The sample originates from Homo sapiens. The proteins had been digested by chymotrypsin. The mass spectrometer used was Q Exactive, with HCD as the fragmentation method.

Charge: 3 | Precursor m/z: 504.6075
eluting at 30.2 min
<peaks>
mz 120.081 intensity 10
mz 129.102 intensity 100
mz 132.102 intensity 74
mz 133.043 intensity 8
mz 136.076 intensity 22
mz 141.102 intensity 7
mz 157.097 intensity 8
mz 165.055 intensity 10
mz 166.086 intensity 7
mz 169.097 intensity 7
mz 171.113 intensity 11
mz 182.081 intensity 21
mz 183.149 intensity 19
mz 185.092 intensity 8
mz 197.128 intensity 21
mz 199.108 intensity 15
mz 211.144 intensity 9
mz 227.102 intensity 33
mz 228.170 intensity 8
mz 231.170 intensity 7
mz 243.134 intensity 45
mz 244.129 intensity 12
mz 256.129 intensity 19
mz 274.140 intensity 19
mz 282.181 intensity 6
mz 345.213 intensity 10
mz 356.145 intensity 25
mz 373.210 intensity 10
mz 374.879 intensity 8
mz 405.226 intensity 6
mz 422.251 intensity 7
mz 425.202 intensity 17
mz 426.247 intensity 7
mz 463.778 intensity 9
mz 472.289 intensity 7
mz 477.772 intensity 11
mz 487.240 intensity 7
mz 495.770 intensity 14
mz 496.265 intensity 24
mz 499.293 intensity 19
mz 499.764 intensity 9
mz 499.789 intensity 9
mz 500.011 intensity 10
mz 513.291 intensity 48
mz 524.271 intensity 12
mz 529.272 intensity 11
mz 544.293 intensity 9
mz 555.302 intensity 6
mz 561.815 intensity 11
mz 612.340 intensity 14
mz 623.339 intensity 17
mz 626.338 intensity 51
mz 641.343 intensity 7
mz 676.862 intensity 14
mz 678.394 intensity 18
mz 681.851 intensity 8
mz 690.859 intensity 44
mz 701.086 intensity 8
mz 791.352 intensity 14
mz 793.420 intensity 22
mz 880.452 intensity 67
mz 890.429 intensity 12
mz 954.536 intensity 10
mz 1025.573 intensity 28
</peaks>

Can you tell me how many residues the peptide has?
Residues: 13.

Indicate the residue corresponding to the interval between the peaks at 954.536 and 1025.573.
Peak-to-peak difference 71.037; matches alanine (A), residue mass 71.037.

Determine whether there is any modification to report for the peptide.
No.

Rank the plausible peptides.
KREDKSPIAPEEL
Confidence: 0.99

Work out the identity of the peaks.
132.102 -> y1 +L, 487.240 -> y4 +PEE, 529.272 -> b4, 954.536 -> b8, 477.772 -> b8^2, 1025.573 -> b9 +A, 513.291 -> b9^2, 561.815 -> b10^2 +P, 626.338 -> b11^2 +E, 690.859 -> b12^2 +E, 243.134 -> y2-18, 681.851 -> b12-18^2, 282.181 -> internal PIA, 356.145 -> internal PEE